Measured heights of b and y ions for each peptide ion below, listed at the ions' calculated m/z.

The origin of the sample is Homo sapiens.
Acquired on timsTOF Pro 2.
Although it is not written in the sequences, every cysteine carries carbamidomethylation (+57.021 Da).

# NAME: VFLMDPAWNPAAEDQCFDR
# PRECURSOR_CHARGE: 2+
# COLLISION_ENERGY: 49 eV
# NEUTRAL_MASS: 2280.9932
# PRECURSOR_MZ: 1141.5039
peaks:
1676.712, 41% y14; 1508.622, 60% y12;
1322.543, 29% y11; 1242.598, 34% b11;
1208.500, 46% y10; 1111.447, 29% y9;
1074.508, 34% b9; 1040.410, 75% y8;
969.373, 52% y7; 960.465, 53% b8;
840.331, 64% y6; 774.385, 34% b7;
725.304, 34% y5; 703.348, 28% b6;
606.296, 100% b5; 597.245, 79% y4;
491.269, 28% b4; 360.228, 37% b3;
290.146, 81% y2; 247.144, 95% b2

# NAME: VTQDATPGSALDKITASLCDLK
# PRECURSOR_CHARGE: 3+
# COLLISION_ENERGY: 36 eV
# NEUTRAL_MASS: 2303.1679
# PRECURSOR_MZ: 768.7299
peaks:
1688.889, 4% y16; 1263.661, 13% y11;
1156.548, 10% b12; 1148.634, 12% y10;
1103.057, 20% y21++; 1052.533, 30% y20++;
1020.539, 10% y9; 988.504, 45% y19++;
930.990, 16% y18++; 907.455, 17% y8;
895.472, 25% y17++; 885.468, 7% b18++;
857.400, 4% b9; 844.948, 100% y16++;
828.926, 19% b17++; 806.408, 14% y7;
796.422, 21% y15++; 770.368, 24% b8;
767.911, 16% y14++; 749.891, 13% b15++;
735.371, 26% y6; 724.395, 14% y13++;
713.346, 4% b7; 688.876, 23% y12++;
648.339, 10% y5; 616.294, 26% b6;
574.821, 13% y10++; 535.254, 11% y4;
515.246, 21% b5; 510.773, 17% y9++;
444.209, 30% b4; 375.224, 14% y3;
368.189, 14% y6++; 329.182, 25% b3;
260.197, 10% y2

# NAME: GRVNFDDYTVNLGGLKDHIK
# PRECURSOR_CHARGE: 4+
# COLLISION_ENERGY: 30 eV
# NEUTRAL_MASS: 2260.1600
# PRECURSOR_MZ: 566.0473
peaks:
1394.670, 15% b12; 1294.748, 21% y12;
1193.700, 15% y11; 1094.632, 45% y10;
1024.526, 31% y18++; 980.589, 34% y9;
967.427, 16% b8; 867.505, 49% y8;
810.483, 17% y7; 804.363, 70% b7;
786.923, 30% y14++; 753.462, 20% y6;
729.409, 34% y13++; 689.337, 77% b6;
647.878, 60% y12++; 640.378, 38% y5;
597.354, 81% y11++; 584.275, 31% b10++;
574.310, 100% b5; 547.819, 70% y10++;
534.741, 68% b9++; 512.283, 25% y4;
490.798, 23% y9++; 434.256, 32% y8++;
427.241, 72% b4; 397.256, 45% y3;
313.198, 23% b3; 260.197, 23% y2

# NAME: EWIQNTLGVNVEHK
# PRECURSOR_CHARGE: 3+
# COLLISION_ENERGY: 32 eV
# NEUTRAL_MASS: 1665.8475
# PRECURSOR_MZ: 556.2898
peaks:
1110.590, 27% y10; 996.547, 32% y9;
895.500, 87% y8; 782.416, 100% y7;
772.362, 17% b6; 725.394, 22% y6;
676.370, 24% y12++; 671.315, 23% b5;
626.326, 58% y5; 619.828, 30% y11++;
557.272, 27% b4; 555.799, 30% y10++;
512.283, 20% y4; 498.777, 37% y9++;
448.253, 28% y8++; 429.213, 20% b3;
413.214, 29% y3; 391.711, 42% y7++;
316.129, 30% b2; 313.666, 35% y5++;
284.172, 61% y2

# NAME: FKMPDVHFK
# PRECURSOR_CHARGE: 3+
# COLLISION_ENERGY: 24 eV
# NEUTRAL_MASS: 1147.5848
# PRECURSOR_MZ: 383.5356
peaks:
873.429, 50% y7; 742.388, 44% y6;
645.336, 12% y5; 619.291, 43% b5;
530.309, 53% y4; 437.218, 100% y7++

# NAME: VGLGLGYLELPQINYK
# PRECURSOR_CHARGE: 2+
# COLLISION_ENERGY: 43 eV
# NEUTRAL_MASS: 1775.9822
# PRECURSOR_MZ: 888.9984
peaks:
1507.816, 17% y13; 1467.821, 7% b14;
1450.794, 23% y12; 1353.778, 26% b13;
1337.710, 24% y11; 1280.688, 36% y10;
1240.694, 3% b12; 1117.625, 38% y9;
1015.582, 46% b10; 1004.541, 36% y8;
902.498, 30% b9; 875.499, 40% y7;
773.456, 13% b8; 762.414, 100% y6;
660.372, 38% b7; 537.303, 21% y4;
497.308, 22% b6; 440.287, 47% b5;
424.219, 18% y3; 327.203, 19% b4